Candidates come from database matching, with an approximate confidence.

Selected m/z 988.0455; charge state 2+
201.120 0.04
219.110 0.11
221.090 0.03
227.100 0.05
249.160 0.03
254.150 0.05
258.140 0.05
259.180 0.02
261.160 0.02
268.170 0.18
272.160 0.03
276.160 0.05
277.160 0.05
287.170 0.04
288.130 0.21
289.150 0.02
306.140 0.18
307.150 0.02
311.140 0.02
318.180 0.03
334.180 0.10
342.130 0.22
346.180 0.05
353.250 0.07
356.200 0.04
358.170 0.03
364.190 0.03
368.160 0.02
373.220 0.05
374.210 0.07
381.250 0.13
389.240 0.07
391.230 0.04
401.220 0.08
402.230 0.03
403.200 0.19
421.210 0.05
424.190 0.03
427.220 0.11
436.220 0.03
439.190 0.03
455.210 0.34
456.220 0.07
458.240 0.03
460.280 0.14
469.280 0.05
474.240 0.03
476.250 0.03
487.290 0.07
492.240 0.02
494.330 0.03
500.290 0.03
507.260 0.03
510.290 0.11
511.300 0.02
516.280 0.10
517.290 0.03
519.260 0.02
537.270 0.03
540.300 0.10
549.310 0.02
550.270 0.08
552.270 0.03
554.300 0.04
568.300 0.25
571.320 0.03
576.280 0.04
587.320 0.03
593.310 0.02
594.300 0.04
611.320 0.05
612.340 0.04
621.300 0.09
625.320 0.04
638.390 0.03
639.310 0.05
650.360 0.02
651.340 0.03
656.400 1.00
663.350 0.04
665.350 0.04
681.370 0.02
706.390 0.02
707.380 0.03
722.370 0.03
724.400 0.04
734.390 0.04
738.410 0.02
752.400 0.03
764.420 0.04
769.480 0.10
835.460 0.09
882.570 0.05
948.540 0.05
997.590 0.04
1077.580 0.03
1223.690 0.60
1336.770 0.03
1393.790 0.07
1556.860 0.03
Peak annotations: y2 +EK at 276.160 | y3 +I at 389.240 | y4 +A at 460.280 | y6 +PV at 656.400 | y7 +I at 769.480 | y8 +I at 882.570 | y9 +D at 997.590 | y11 +PE at 1223.690 | y11 2+ at 612.340 | y12 +I at 1336.770 | y13 +G at 1393.790 | y14 +Y at 1556.860 | y15 2+ +I at 835.460 | b2 +FA at 219.110 | b3 +S at 306.140 | b6 +IYG at 639.310 | b7 +I at 752.400 | y2-H2O at 258.140 | y6-H2O at 638.390 | b3-H2O at 288.130 | b4-H2O at 401.220 | b6-H2O at 621.300 | b7-H2O at 734.390 | a6 at 611.320 | a7 at 724.400 | YG internal at 221.090 | PE internal at 227.100 | ASI-H2O internal at 254.150 | ASI internal at 272.160 | PED internal at 342.130 | IPVA internal at 381.250 | SIYG internal at 421.210 | IPED internal at 455.210 | PVAIE internal at 510.290 | PEDII internal at 568.300 | PEDIIP internal at 665.350
Call: FASIYGIPEDIIPVAIEK
Conf.: 50%
Alternative assignments: FASLYGIPEDIIPVAIEK 50%
Mass alone cannot separate the I and L versions.
Precursor neutral mass: 1974.076 Da

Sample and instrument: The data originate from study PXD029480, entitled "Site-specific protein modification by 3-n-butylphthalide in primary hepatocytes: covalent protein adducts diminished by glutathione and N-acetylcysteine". The sample originates from Rattus norvegicus. The study compares the hepatotoxicity of 3-n-butylphthalide and its major metabolites in primary human and rat hepatocytes, and maps covalent protein adducts formed by the reactive metabolite 3-OH-NBP. It also tests whether glutathione or N-acetylcysteine reduces these adducts. The single deposited run appears to be a control sample from rat hepatocytes. Protein digestion was performed with trypsin. MS used: Q Exactive HF-X.